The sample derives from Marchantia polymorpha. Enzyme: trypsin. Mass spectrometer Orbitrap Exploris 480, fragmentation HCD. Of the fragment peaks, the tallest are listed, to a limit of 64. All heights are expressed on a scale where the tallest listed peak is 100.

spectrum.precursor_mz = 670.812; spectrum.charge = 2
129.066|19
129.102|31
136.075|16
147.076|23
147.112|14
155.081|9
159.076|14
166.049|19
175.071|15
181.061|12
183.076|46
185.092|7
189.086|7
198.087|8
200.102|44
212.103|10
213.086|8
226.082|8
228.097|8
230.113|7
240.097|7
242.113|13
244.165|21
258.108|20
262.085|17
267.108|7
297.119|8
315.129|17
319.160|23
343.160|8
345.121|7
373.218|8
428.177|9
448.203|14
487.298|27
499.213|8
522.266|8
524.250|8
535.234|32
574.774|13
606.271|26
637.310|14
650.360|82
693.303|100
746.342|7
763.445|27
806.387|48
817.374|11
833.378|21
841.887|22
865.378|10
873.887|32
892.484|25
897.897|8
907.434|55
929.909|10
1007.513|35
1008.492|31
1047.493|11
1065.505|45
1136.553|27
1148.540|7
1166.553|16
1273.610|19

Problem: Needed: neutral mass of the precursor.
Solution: 1339.609 Da, found by subtracting 1.00728 from the m/z and multiplying the difference by 2.

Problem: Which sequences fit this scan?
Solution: {"SSTGTTLSASEGDK": 0.99}

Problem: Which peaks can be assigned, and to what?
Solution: y_7 693.30 | y_9 907.43 | b_9 806.39 | y_11 1065.51 | b_6 535.23 | y_1-H2O 129.10 | y_6 606.27 | y_3 319.16 | a_2 147.08 | b_3-H2O 258.11 | b_4-H2O 315.13 | y_12 1166.55 | b_2 175.07 | y_4 448.20 | y_1 147.11 | int(TG) 159.08 | y_12-H2O²⁺ 574.77 | y_11-H2O 1047.49 | y_11-H2O²⁺ 524.25 | y_12-H2O 1148.54 | int(ST) 189.09
Probably mixed in: AQNM(+15.99)M(+15.99)EHEDEIYSRPK (3+, m/z 670.63): b_2 200.10 | y_2 244.17 | y_4 487.30 | y_5 650.36 | y_6 763.45 | y_7 892.48 | y_8 1007.51 | y_9 1136.55 | y_10 1273.61